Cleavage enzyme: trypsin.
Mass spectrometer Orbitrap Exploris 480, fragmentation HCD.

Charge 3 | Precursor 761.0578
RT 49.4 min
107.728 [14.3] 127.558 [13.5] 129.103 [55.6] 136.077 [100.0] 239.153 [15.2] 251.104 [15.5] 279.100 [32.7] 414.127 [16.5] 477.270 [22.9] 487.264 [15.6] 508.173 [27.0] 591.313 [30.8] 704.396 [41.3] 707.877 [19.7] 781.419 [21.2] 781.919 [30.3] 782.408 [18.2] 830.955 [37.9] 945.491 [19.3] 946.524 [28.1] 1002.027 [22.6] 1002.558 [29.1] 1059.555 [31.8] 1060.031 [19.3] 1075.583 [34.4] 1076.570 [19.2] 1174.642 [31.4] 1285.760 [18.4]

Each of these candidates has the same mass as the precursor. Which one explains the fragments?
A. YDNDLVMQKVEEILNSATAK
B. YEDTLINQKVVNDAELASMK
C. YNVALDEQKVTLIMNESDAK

A
Matched b and y ions stand at 12 for A, 1 for B and 1 for C.

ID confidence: 99%
Interpreted peaks:
  136.077 Imm-Y
  129.103 y1-H2O
  704.396 y7
  830.955 y15 2+
  1075.583 y10
  279.100 b2
  1059.555 y19 2+
  1174.642 y11
  591.313 y6
  781.919 y14 2+ 13C
  946.524 y9
  508.173 b4
  477.270 y5
  1002.027 y18 2+
  781.419 y14 2+
  251.104 a2